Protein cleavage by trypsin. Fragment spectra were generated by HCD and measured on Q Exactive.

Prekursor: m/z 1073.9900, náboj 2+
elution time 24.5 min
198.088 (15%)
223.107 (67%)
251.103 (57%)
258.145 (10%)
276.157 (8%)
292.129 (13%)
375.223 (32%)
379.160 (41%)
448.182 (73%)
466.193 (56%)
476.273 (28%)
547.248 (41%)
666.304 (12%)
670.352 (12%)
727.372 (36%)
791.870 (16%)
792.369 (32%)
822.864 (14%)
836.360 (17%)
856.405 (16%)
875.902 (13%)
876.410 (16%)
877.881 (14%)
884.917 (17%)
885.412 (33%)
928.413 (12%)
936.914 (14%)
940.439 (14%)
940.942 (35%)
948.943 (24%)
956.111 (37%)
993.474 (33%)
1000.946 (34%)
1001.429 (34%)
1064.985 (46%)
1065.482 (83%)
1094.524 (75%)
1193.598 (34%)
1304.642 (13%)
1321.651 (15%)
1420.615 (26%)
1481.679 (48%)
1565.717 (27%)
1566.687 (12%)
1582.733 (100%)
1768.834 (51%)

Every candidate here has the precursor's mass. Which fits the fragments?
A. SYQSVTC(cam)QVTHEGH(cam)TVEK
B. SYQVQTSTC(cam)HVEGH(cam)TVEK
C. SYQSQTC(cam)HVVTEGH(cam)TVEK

SYQSVTC(cam)QVTHEGH(cam)TVEK (A). Match counts for b and y ions: 23 for A, 14 for B and 15 for C.

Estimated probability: 0.90
Explained peaks:
1582.733,y13
1065.482,p-NH3++
1094.524,y9
448.182,b4-H2O
223.107,a2
251.103,b2
466.193,b4
1768.834,y15
1481.679,y12
1064.985,p-H2O++
379.160,b3
547.248,b5-H2O
727.372,y6
1193.598,y10
1000.946,b17++
885.412,y15++ isotope
993.474,y8
375.223,y3
476.273,y4
1565.717,y13-NH3
1420.615,b12
948.943,y16++
884.917,y15++
836.360,b14++
856.405,y7
876.410,y15-NH3++
791.870,y13++
1321.651,y11
940.439,y16-NH3++
877.881,b15-H2O++
292.129,internal-YQ
875.902,y15-H2O++
1304.642,y11-NH3
666.304,b6
670.352,y5
258.145,y2-H2O
276.157,y2